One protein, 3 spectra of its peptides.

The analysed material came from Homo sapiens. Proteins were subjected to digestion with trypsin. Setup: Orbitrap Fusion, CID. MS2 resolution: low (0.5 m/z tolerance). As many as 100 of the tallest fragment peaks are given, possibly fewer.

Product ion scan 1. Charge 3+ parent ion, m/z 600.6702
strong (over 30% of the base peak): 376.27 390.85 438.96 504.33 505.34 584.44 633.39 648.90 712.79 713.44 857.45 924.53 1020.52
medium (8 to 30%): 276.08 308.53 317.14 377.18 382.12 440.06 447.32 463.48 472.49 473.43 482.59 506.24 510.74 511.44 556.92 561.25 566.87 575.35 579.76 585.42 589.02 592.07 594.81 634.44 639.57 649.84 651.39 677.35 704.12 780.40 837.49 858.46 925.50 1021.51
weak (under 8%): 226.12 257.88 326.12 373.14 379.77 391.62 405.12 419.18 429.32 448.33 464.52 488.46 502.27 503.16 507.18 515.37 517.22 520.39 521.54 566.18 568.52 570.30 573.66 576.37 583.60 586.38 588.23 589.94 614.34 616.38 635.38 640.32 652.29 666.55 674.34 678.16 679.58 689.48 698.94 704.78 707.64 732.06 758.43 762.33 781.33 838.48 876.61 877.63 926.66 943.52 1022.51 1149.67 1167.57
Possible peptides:
- [TMT6plex]-TTELYSPQFGAK[TMT6plex], probability 0.99
Identified fragments: 438.96 [y6++], 648.90 [b9++], 376.27 [y1], 712.79 [b11++], 504.33 [y3], 924.53 [b6], 633.39 [y4-H2O], 677.35 [b10++], 575.35 [b8++], 925.50 [b6 isotope], 482.59 [y7++], 837.49 [b5], 447.32 [y2], 651.39 [y4], 377.18 [y1 isotope], 594.81 [parent-H2O+++], 511.44 [b7++], 634.44 [y4-H2O isotope], 561.25 [b3], 838.48 [b5 isotope], 652.29 [y4 isotope], 448.33 [y2 isotope], 674.34 [b4], 429.32 [y2-H2O], 1149.67 [b8], 876.61 [y6]

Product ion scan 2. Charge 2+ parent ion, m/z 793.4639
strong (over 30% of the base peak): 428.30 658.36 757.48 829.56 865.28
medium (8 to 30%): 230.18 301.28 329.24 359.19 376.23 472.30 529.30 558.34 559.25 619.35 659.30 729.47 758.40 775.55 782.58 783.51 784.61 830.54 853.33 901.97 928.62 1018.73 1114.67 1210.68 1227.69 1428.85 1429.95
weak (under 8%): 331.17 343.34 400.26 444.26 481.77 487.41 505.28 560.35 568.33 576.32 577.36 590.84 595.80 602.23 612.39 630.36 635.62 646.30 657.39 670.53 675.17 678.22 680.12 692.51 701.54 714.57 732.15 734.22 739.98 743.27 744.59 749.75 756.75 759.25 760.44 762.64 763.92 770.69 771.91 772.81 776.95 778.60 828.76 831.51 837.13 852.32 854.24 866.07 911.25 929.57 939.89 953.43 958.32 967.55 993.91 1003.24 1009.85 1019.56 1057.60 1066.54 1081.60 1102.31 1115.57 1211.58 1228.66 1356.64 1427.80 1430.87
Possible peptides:
- [TMT6plex]-ELGEVPINEK[TMT6plex], probability 0.99
Identified fragments: 829.56 [y5], 757.48 [b5], 658.36 [b4], 784.61 [parent-H2O++], 928.62 [y6], 1227.69 [y9], 1114.67 [y8], 359.19 [b1], 758.40 [b5 isotope], 830.54 [y5 isotope], 376.23 [y1], 472.30 [b2], 529.30 [b3], 659.30 [b4 isotope], 619.35 [y3], 1210.68 [b9], 729.47 [a5], 331.17 [a1], 630.36 [a4], 967.55 [b7], 1057.60 [y7], 1228.66 [y9 isotope], 1115.57 [y8 isotope], 929.57 [y6 isotope], 1081.60 [b8], 505.28 [y2], 1211.58 [b9 isotope], 444.26 [a2]

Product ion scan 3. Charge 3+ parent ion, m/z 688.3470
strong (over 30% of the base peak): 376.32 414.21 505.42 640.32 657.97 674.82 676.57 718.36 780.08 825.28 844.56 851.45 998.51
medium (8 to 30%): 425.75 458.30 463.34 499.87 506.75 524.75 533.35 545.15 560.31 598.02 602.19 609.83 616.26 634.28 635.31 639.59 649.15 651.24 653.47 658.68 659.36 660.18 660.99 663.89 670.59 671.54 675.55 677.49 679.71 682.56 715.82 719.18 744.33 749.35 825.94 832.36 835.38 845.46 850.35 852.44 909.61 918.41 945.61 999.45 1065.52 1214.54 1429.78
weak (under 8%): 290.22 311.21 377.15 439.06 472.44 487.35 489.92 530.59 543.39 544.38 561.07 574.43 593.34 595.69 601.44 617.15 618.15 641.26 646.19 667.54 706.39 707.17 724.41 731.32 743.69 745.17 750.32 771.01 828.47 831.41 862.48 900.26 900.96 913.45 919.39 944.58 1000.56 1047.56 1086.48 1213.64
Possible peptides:
- [TMT6plex]-ISEEYFSQTDEEK[TMT6plex], probability 0.99
Identified fragments: 376.32 [y1], 657.97 [b9++], 505.42 [y2], 851.45 [b5], 780.08 [b11++], 998.51 [b6], 844.56 [b12++], 682.56 [parent-H2O+++], 850.35 [y5], 749.35 [y4], 634.28 [y3], 715.82 [b10++], 835.38 [b12-H2O++], 999.45 [b6 isotope], 852.44 [b5 isotope], 533.35 [y7++], 635.31 [y3 isotope], 425.75 [y5++], 1065.52 [y7], 499.87 [b6++], 1429.78 [b10], 750.32 [y4 isotope], 1213.64 [b8], 489.92 [y6++], 706.39 [b10-H2O++], 771.01 [b11-H2O++], 1047.56 [y7-H2O], 487.35 [y2-H2O], 377.15 [y1 isotope], 731.32 [y4-H2O], 543.39 [b7++]

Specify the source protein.
High affinity cAMP-specific and IBMX-insensitive 3',5'-cyclic phosphodiesterase 8A (PDE8A, O60658).

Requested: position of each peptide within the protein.
ELGEVPINEK (259-268), TTELYSPQFGAK (424-435), ISEEYFSQTDEEK (744-756).

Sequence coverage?
Together they cover 35 out of 829 residues (4%).